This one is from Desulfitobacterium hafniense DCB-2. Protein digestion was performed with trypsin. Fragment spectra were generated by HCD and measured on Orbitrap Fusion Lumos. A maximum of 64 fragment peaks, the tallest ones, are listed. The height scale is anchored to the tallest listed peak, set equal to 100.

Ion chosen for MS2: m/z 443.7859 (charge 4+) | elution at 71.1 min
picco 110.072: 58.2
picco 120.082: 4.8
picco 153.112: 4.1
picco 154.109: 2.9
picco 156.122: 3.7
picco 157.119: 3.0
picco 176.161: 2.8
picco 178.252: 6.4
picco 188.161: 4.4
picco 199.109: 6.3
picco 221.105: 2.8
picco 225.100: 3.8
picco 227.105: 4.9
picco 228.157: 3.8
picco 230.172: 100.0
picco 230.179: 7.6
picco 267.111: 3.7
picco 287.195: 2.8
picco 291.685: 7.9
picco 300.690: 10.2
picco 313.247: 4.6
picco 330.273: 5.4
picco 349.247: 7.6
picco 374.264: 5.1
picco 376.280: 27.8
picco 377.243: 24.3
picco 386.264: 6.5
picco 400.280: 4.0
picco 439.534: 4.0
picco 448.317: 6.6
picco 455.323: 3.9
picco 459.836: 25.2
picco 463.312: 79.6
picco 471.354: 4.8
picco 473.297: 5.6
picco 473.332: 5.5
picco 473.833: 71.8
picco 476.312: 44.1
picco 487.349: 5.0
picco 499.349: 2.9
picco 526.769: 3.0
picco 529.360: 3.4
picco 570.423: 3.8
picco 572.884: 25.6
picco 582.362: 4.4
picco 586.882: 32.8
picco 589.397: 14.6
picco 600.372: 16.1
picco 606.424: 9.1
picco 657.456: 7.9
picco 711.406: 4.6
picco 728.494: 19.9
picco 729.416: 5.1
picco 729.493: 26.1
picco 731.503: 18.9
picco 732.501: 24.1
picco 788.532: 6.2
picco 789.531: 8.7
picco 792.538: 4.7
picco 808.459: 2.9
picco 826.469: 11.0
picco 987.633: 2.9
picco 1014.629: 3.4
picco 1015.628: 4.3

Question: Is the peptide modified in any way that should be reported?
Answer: The answer is yes: a TMT 6/10/11-plex tag on the N-terminus, a TMT 6/10/11-plex tag on K4 and a TMT 6/10/11-plex tag on K9.

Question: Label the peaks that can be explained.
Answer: 376.280 y1 +K[+229.1629]; 463.312 y2 +S; 600.372 y3 +H; 300.690 y3 2+; 729.416 y4 +E; 826.469 y5 +P; 377.243 b1 +[+229.1629]-F; 476.312 b2 +V; 589.397 b3 +L; 473.833 b4 2+ +K[+229.1629]; 586.882 b6 2+ +PE; 582.362 y3-H2O; 291.685 y3-H2O 2+; 711.406 y4-H2O; 808.459 y5-H2O; 349.247 a1; 448.317 a2; 439.534 p-NH3 4+; 199.109 int PE-CO; 225.100 int HS; 227.105 int PE; 267.111 int EH; 455.323 int K[+229.1629]P; 471.354 int LK[+229.1629]; 570.423 int VLK[+229.1629]; 110.072 immonium H; 120.082 immonium F; 230.172 whole tag

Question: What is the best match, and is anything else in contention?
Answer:
1) [+229.1629]-FVLK[+229.1629]PEHSK[+229.1629]: 99%

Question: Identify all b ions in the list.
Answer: b1, b2, b3, b4 and b6.